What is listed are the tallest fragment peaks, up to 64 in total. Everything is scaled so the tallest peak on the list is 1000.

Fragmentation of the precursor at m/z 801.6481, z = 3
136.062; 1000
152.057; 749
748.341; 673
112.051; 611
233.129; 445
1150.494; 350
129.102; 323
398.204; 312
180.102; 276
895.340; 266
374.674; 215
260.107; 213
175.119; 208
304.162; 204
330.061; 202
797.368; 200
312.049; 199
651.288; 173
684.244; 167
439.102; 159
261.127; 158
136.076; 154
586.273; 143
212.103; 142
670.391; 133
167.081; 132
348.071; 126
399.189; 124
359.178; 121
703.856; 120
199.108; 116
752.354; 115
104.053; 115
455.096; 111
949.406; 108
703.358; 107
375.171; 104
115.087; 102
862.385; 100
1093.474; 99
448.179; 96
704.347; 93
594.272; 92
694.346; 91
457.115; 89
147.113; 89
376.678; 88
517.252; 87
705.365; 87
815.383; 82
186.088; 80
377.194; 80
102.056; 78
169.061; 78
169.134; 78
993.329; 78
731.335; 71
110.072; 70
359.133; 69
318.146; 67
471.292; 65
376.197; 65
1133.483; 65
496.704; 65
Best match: GYRS[Phospho]AS[Phospho]PNPYGGSSNPGSMNSR [firm, 99%]
Modified residues: phosphorylation on S4 and phosphorylation on S6
Formula: C91H141N31O40P2S
Mass error: +3.2 ppm
Share of listed intensity explained: 28%
Cleavages seen: 11 of 21
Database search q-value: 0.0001
From protein: SH3 domain-containing protein (NCU10905, A7UWG5)
Protein positions: 886-907
Measured neutral mass: 2401.922 Da
Residues the ladder does not order: G1-R3, S4-N8, P9-Y10, S18-M19, N20-S21
Fragment ions: immonium M at 104.053, immonium Y at 136.076, y1 at 175.119, PYG internal at 318.146, y7^2 at 374.674, y3 at 376.197, b3 at 377.194, b8-H3PO4^2 at 448.179, b9-H3PO4^2 at 496.704, b5-H3PO4 at 517.252, y5 at 594.272, y6 at 651.288, b12^2 at 684.244, y7 at 748.341, y8 at 862.385, b8-H3PO4 at 895.340, b8 at 993.329, y11 at 1093.474, y12 at 1150.494

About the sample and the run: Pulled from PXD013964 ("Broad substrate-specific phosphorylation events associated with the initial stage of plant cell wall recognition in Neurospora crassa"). Organism: Neurospora crassa. Proteolytic enzyme: trypsin. Instrument of acquisition: Q Exactive.